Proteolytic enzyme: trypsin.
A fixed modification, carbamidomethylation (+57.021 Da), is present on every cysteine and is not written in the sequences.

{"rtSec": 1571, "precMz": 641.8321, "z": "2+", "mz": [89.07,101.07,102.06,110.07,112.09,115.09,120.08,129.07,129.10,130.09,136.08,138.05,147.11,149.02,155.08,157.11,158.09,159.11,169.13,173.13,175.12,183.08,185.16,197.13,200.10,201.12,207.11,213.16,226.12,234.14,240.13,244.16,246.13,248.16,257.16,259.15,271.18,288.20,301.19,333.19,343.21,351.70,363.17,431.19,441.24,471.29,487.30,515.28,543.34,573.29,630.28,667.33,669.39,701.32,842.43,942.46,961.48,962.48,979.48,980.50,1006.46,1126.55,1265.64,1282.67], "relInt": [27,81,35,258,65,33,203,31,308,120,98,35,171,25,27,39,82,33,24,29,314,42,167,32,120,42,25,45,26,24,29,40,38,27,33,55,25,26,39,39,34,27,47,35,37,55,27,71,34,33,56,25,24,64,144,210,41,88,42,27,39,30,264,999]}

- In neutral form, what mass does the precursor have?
  1281.650 Da, obtained as 2 × (m/z − 1.00728).

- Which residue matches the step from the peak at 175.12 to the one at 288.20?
  gap=113.08; residue=leucine or isoleucine (L/I); residue mass=113.08

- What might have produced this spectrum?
  1. RFHPEEAQLR: 90%

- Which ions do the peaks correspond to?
  101.07,immonium Q
102.06,immonium E
110.07,immonium H
112.09,immonium R-NH3
120.08,immonium F
157.11,y1-H2O
158.09,y1-NH3
175.12,y1
271.18,y2-NH3
288.20,y2
441.24,b3
487.30,y4
667.33,b5
842.43,y7
961.48,y8-H2O
1126.55,y9
1282.67,parent